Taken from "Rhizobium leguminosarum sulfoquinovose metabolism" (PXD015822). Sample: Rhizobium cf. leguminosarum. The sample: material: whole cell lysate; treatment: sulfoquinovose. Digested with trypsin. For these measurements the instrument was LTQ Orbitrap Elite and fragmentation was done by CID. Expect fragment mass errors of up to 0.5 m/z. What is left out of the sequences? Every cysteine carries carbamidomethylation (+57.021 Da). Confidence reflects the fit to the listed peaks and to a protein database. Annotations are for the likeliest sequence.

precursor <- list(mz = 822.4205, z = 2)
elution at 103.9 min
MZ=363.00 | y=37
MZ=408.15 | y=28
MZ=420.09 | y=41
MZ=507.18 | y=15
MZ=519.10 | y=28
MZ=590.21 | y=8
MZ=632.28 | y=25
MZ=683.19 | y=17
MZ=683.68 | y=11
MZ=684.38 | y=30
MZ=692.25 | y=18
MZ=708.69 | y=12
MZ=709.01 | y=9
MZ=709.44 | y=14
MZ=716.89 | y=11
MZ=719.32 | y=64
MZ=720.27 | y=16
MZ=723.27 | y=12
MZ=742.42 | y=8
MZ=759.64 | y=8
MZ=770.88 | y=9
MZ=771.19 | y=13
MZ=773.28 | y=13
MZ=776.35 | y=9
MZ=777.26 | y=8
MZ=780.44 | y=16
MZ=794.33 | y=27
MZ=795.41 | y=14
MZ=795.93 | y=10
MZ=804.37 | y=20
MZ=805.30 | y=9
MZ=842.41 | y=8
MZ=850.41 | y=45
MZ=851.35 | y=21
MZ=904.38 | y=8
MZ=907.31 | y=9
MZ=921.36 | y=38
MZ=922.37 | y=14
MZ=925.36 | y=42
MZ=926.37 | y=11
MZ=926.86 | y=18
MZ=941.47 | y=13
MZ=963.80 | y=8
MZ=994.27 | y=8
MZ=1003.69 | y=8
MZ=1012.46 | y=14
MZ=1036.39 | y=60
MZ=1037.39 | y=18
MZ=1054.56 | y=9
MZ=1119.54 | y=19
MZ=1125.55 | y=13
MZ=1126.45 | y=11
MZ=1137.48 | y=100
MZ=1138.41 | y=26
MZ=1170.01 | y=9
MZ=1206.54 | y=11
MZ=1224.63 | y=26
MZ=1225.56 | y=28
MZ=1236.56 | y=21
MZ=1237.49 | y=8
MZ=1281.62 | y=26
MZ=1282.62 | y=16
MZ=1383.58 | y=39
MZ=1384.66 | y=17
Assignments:
363.00,y3
408.15,b3
420.09,y4
507.18,b4
519.10,y5
590.21,b5-18
632.28,y6
692.25,y13^2
719.32,y7
720.27,y7 13C
723.27,b6
776.35,b7-18
794.33,b7
795.41,b7 13C
850.41,y8
851.35,y8 13C
904.38,y9-17
907.31,b8-18
921.36,y9
922.37,y9 13C
925.36,b8
926.37,b8 13C
994.27,b9-18
1012.46,b9
1036.39,y10
1037.39,y10 13C
1125.55,b10
1126.45,b10 13C
1137.48,y11
1138.41,y11 13C
1206.54,b11-18
1224.63,b11
1236.56,y12
1237.49,y12 13C
1281.62,b12
1282.62,b12 13C
1383.58,y13
1384.66,y13 13C
Call: LFFVTDAMSLVGSEK
Est. probability: 99%
Modifications: none | Calculated mass: 1642.8276 Da | Explained intensity: 74% | Bond coverage: 11 of 14 | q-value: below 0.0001 | Residues the ladder does not order: L1-F2, S13-K15